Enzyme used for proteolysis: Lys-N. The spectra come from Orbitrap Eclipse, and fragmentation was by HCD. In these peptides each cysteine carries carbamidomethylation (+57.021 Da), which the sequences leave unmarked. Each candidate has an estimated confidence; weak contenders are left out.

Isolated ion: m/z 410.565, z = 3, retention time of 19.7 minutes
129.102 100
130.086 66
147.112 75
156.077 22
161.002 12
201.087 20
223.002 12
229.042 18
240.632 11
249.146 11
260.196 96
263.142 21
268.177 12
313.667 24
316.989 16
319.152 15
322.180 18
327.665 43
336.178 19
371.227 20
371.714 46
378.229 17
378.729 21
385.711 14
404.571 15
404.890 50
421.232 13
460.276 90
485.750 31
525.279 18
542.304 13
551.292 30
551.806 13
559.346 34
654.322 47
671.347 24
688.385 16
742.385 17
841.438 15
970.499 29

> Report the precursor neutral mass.
That works out to 1228.673 Da: (m/z − 1.00728) × 3.

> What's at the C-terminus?
Lysine, written K.

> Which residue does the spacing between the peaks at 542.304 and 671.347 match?
Delta = 129.043; match: glutamate (E) (residue mass 129.043).

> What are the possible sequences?
  KREQEVAELK, 99%

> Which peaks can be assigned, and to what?
y1-H2O	129.10
y1-NH3	130.09
y1	147.11
internal AE	201.09
y2	260.20
b4-NH3 2+	263.14
b2-NH3	268.18
b5-NH3 2+	327.67
b5 2+	336.18
y3-H2O	371.23
b6 2+	385.71
precursor-NH3 3+	404.89
b7 2+	421.23
y4	460.28
b8 2+	485.75
b4-NH3	525.28
b4	542.30
y9 2+	551.29
y5	559.35
b5-NH3	654.32
b5	671.35
y6	688.39
b8	970.50

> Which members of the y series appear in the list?
y1, y2, y4, y5, y6 and y9.

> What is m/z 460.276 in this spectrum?
That peak, m/z 460.276, is y4: the last 4 residues (AELK), charge 1+.

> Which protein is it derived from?
Myosin-10 (MYH10, P35580), residues 1171 to 1180.

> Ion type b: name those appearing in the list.
b4, b5, b6, b7 and b8.